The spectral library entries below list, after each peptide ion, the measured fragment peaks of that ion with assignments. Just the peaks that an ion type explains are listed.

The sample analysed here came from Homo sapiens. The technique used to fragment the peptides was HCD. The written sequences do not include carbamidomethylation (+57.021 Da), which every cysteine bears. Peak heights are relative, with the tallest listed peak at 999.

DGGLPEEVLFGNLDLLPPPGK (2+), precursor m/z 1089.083
173.0560: 17 <b2>, 195.1135: 28 <int(PP)>
199.1082: 22 <int(PE-CO)>, 204.1346: 20 <y2>
227.1033: 70 <int(PE)>, 230.0778: 99 <b3>
301.1878: 118 <y3>, 315.1672: 31 <a4>
343.1623: 31 <b4>, 356.1461: 153 <int(PEE)>
380.2309: 20 <y4-H2O>, 398.2408: 262 <y4>
455.2149: 121 <int(PEEV)>, 495.2940: 999 <y5>
568.2992: 52 <int(PEEVL)>, 608.3794: 39 <y6>
698.2981: 31 <b7>, 715.3672: 29 <int(PEEVLF)>
769.3741: 23 <a8>, 779.3578: 17 <b8-H2O>
797.3683: 48 <b8>, 836.4894: 18 <y8>
910.4522: 31 <b9>, 1057.5247: 18 <b10>
1114.5461: 25 <b11>, 1120.6387: 94 <y11>
1267.7069: 76 <y12>, 1380.7941: 56 <y13>
1479.8507: 19 <y14>
Est. probability: 0.99

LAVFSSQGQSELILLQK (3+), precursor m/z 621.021
120.0815: 506 <imm F>, 129.1029: 298 <y1-H2O>
130.0870: 175 <y1-NH3>, 147.1132: 216 <y1>
157.1341: 623 <a2>, 185.1293: 999 <b2>
186.0885: 215 <int(QG)>, 199.0721: 165 <int(SE-H2O)>
199.1811: 299 <int(LI-CO)>, 216.0988: 186 <int(SQ)>
217.0817: 188 <int(SE)>, 227.1760: 312 <int(LI)>
235.1084: 130 <int(FS)>, 242.1511: 159 <int(LQ)>
257.1622: 264 <y2-H2O>, 258.1455: 501 <y2-NH3>
275.1719: 375 <y2>, 284.1975: 380 <b3>
330.1679: 143 <int(SEL)>, 340.2605: 136 <int(LIL)>
355.2357: 113 <int(LLQ)>, 388.2570: 598 <y3>
501.3412: 894 <y4>, 614.4253: 674 <y5>
727.5083: 548 <y6>, 856.5532: 209 <y7>
943.5817: 398 <y8>, 1128.6666: 150 <y10>
Est. probability: 0.99

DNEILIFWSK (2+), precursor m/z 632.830
120.0813: 440 <imm F>, 129.1026: 367 <y1-H2O>
130.0863: 230 <y1-NH3>, 147.1131: 399 <y1>
159.0919: 216 <imm W>, 212.0674: 369 <b2-H2O>
213.0511: 402 <b2-NH3>, 230.0778: 999 <b2>
233.1649: 201 <int(IF-CO)>, 234.1455: 442 <y2>
261.1602: 243 <int(IF)>, 334.1560: 182 <int(FW)>
342.0937: 419 <b3-NH3>, 359.1201: 718 <b3>
374.2450: 137 <int(LIF)>, 420.2245: 530 <y3>
455.1783: 219 <b4-NH3>, 567.2946: 579 <y4>
680.3736: 374 <y5>, 793.4621: 569 <y6>
906.5450: 197 <y7>
Est. probability: 0.90